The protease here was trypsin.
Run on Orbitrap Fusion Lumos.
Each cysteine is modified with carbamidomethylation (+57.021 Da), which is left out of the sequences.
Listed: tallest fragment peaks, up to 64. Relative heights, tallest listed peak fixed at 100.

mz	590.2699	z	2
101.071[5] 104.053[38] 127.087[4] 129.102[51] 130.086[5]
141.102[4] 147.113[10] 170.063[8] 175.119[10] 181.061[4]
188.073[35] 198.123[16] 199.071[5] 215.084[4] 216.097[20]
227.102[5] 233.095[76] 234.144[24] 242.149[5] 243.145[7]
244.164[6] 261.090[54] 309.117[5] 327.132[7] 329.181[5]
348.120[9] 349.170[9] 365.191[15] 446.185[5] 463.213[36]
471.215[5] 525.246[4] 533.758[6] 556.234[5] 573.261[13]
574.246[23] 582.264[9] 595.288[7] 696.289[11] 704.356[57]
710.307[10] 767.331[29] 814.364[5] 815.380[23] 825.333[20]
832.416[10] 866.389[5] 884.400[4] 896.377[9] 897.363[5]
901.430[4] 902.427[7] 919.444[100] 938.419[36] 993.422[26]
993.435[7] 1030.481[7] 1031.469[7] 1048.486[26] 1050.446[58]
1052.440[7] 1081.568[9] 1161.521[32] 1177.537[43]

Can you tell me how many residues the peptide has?
10 residues long.

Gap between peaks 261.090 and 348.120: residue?
Measured gap 87.030 versus residue mass 87.032: a match to serine (S).

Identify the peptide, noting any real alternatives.
MESQLQNDSK
Estimated confidence: 0.99
Could also be: none

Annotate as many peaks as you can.
m/z 101.07: immonium Q
m/z 104.05: immonium M
m/z 129.10: y1-18
m/z 130.09: y1-17
m/z 147.11: y1
m/z 216.10: internal SQ
m/z 233.10: a2
m/z 234.14: y2
m/z 242.15: internal QL
m/z 261.09: b2
m/z 329.18: internal SQL
m/z 348.12: b3
m/z 349.17: y3
m/z 446.19: y4-17
m/z 463.21: y4
m/z 471.22: internal LQND
m/z 573.26: y5-18
m/z 574.25: y5-17
m/z 704.36: y6
m/z 815.38: y7-17
m/z 832.42: y7
m/z 901.43: y8-18
m/z 902.43: y8-17
m/z 919.44: y8
m/z 1030.48: y9-18
m/z 1031.47: y9-17
m/z 1048.49: y9